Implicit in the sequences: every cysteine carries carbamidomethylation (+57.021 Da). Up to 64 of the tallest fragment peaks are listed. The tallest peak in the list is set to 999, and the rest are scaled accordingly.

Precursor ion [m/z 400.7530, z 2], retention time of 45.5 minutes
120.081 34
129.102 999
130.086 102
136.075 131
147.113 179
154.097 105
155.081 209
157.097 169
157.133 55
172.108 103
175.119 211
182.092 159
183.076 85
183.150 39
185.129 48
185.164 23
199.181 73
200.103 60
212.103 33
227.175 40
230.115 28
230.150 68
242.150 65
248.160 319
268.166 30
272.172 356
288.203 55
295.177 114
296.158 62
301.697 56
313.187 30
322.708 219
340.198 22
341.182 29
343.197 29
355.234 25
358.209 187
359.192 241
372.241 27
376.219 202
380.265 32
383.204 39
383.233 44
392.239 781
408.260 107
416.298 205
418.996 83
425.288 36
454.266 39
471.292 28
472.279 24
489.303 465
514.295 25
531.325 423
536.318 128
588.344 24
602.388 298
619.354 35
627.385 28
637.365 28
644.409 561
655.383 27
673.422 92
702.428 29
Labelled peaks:
m/z 175.119: y1
m/z 288.203: y2
m/z 416.298: y3
m/z 531.325: y4
m/z 644.409: y5
m/z 322.708: y5(2+)
m/z 372.241: y6(2+)
m/z 157.097: b2
m/z 514.295: y4-17
m/z 627.385: y5-17
m/z 129.102: a2
m/z 392.239: precursor-17(2+)
Candidates, best first: {"GVLDKIR": "99%"}
Chemical formula: C35H65N11O10
Backbone bonds with an ion: 6 of 6
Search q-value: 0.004
Source protein: Fibrinogen beta chain (fgb, A0A8C4DSN1)
Protein positions: 203-209
Neutral mass: 799.491 Da
Order not shown by the fragments: none

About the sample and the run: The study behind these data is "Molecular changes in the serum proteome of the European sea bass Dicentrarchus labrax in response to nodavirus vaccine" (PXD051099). Taxon: Dicentrarchus labrax. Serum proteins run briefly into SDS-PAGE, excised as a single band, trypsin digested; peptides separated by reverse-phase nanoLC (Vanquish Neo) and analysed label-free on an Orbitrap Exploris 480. Sample conditions: material: blood serum. Protease used: trypsin. The instrument used was Orbitrap Exploris 480.